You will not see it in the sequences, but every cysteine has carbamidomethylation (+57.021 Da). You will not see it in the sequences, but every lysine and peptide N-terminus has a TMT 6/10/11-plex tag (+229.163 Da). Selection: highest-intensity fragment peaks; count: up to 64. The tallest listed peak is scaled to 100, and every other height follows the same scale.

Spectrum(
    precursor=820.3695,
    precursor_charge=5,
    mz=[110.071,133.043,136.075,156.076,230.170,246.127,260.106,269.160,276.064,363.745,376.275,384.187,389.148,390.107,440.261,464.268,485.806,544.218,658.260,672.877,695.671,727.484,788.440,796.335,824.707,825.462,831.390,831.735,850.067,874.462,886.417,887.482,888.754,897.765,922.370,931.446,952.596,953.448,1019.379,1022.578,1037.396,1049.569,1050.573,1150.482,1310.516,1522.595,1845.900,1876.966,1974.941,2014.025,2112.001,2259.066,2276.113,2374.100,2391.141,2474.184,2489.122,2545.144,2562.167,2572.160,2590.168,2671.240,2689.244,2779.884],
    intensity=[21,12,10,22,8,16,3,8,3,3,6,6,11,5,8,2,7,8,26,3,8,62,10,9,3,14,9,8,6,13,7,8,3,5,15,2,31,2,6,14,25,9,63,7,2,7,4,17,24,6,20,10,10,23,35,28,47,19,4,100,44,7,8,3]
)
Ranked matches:
- AKS(ph)PQPPVEEEDEHFDDTVVCLDTYNCDLH: 99%
Formula: C167[13C]8H264N41[15N]2O64PS2; Matched intensity: 80%; Cleavages seen: 19 of 29; Protein's organism: Homo sapiens; Termini: one end was not made by the enzyme
Labelled peaks:
110.071  imm H
133.043  imm C(cam)
136.075  imm Y
156.076  y1
230.170  whole tag
260.106  internal-VC
269.160  y2
276.064  internal-CD
384.187  y3
389.148  internal-CLD
390.107  internal-NCD
544.218  y4
658.260  y5
727.484  b3-H3PO4
825.462  b3
874.462  b12-H3PO4^2
922.370  y7
952.596  b5-H3PO4
1019.379  y8-H2O
1022.578  a5
1037.396  y8
1050.573  b5
1150.482  y9
1310.516  y10
1845.900  b12
1876.966  b13-H3PO4
1974.941  b13
2014.025  b14-H3PO4
2112.001  b14
2259.066  b15
2276.113  b16-H3PO4
2374.100  b16
2391.141  b17-H3PO4
2489.122  b17
2562.167  a18
2572.160  b18-H2O
2590.168  b18
2671.240  b19-H2O
2689.244  b19

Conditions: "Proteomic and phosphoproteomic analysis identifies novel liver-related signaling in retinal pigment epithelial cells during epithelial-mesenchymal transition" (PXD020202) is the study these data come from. This sample is of Homo sapiens origin. Sample conditions: strain: hiPSC-derived retinal pigment epithelium (from IMR-90 fibroblast iPSCs); material: cells. The proteins underwent trypsin digestion. These spectra were measured on Q Exactive. Charge deconvolution was applied to those fragments whose charge was readable.